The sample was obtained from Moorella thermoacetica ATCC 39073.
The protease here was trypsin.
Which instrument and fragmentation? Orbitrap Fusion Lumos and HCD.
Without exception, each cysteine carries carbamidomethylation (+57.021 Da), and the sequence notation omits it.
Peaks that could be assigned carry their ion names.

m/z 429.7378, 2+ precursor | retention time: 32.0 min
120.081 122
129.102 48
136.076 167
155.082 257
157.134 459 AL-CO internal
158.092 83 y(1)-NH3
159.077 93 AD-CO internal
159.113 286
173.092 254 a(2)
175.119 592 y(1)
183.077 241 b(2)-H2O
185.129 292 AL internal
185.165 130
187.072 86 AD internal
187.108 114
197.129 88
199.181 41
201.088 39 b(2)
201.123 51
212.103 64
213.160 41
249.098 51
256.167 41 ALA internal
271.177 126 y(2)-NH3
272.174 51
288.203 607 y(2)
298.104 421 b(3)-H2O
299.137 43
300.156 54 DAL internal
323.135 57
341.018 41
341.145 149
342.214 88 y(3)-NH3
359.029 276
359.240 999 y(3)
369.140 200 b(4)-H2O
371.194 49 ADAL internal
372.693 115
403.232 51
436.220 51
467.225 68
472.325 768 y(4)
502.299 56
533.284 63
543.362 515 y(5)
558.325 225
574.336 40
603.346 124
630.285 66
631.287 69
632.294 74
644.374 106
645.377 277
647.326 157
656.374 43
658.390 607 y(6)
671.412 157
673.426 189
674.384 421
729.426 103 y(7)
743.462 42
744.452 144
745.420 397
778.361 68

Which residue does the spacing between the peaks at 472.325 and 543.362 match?
Between the peaks lies a gap of 71.037, matching alanine (A), for which the residue mass is 71.037.

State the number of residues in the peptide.
Residue count: 8.

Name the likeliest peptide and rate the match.
1. EADALALR: confident

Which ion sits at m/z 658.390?
What appears at m/z 658.390 is y(6), namely the last 6 residues (DALALR), charge 1+.

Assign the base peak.
Peak at m/z 359.240, assigned y(3): the last 3 residues (ALR), charge 1+.

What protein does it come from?
Pyridoxal-5'-phosphate-dependent enzyme, beta subunit (Moth_2000, Q2RGZ3), residues 313 to 320 (not unique: other genes encoding it, 1).

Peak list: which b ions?
b2.